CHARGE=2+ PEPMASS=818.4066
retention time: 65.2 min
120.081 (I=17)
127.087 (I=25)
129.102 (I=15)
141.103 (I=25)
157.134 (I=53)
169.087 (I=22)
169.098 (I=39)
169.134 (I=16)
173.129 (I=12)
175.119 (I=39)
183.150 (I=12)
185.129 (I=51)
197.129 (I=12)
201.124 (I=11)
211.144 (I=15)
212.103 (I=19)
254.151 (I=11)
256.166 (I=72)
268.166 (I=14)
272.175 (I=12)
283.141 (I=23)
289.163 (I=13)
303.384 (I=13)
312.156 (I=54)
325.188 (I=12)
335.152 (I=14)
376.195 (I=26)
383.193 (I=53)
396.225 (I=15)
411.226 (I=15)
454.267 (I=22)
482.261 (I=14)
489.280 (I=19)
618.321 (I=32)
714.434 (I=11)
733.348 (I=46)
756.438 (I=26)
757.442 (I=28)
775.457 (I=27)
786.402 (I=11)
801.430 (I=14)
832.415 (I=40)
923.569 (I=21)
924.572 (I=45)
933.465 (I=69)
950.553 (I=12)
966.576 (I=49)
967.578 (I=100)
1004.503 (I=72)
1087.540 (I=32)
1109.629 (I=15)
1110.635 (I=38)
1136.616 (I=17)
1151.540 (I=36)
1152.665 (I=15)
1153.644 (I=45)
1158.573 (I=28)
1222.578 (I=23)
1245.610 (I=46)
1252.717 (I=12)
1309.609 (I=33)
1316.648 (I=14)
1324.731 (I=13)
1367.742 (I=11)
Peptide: AIAASAM[+15.9949]ATVDELSGGR
Reliability: 0.99
Modifications: oxidation on M7
Molecular formula: C66H114N20O26S
Theoretical neutral mass: 1634.7934 Da
Error: +3.2 ppm
Cleavages seen: 14 of 16
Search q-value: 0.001
Protein: 5,10-methylenetetrahydromethanopterin reductase (mer, A0A7J9P8K4)
Residues: 71-87
Species: Methanococcus maripaludis
Neutral mass: 1634.799 Da
What each peak is: 1004.503 (y10), 256.166 (b3), 933.465 (y9), 157.134 (a2), 185.129 (b2), 1245.610 (y13-CH4SO), 733.348 (y7), 832.415 (y8), 175.119 (y1), 1151.540 (y11), 1309.609 (y13), 1087.540 (y11-CH4SO), 618.321 (y6), 1158.573 (y12-CH4SO), 376.195 (y4), 1222.578 (y12), 489.280 (y5), 396.225 (b5-H2O), 1316.648 (y14-CH4SO), 289.163 (y3), 786.402 (precursor-CH4SO^2+)

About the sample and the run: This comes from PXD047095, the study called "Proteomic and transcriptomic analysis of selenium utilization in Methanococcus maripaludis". Sample organism: Methanococcus maripaludis. Recorded for this sample: strain: JJ (DSM 2067); genome: CP026606; material: cells; medium: McSe medium. Enzymatic digestion was performed using trypsin. Measured on Q Exactive (HCD).